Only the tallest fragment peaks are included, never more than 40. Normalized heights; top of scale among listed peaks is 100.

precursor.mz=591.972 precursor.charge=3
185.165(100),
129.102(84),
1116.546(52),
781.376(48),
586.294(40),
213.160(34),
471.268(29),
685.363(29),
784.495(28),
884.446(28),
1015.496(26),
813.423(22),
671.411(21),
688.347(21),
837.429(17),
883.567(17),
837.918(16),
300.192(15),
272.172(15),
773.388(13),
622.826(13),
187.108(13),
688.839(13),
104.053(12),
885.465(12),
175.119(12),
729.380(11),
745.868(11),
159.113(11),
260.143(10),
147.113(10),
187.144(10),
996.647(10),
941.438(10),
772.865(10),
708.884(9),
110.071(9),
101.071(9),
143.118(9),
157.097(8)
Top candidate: VIADMKTMAQVDQAPR
ID confidence: secure, 99%
Modifications: none | Chemical formula: C74H128N22O24S2 | Intensity explained: 58% | Backbone bonds with an ion: 12 of 15 | Organism: Akkermansia muciniphila | Observed mass: 1772.894 Da | Residues the ladder does not order: A3-D4, M8-A9, Q13-A14
Peaks accounted for:
m/z 185.165: a2
m/z 1116.546: y10
m/z 781.376: y14 2+
m/z 586.294: y5
m/z 213.160: b2
m/z 471.268: y4
m/z 685.363: y6
m/z 1015.496: y9
m/z 813.423: y7
m/z 688.347: y12 2+
m/z 837.918: y15 2+
m/z 272.172: y2
m/z 622.826: y11 2+
m/z 104.053: immonium M
m/z 175.119: y1
m/z 260.143: MK internal
m/z 772.865: y14-NH3 2+
m/z 101.071: immonium Q

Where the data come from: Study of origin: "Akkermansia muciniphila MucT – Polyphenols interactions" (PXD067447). The sample material stems from Akkermansia muciniphila ATCC BAA-835. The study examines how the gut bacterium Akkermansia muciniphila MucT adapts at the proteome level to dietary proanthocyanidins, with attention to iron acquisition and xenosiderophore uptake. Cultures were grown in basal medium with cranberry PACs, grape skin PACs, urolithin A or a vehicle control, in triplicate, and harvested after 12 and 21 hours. Proteins were proteolysed with trypsin. Which instrument and fragmentation? Orbitrap Exploris 480 and HCD.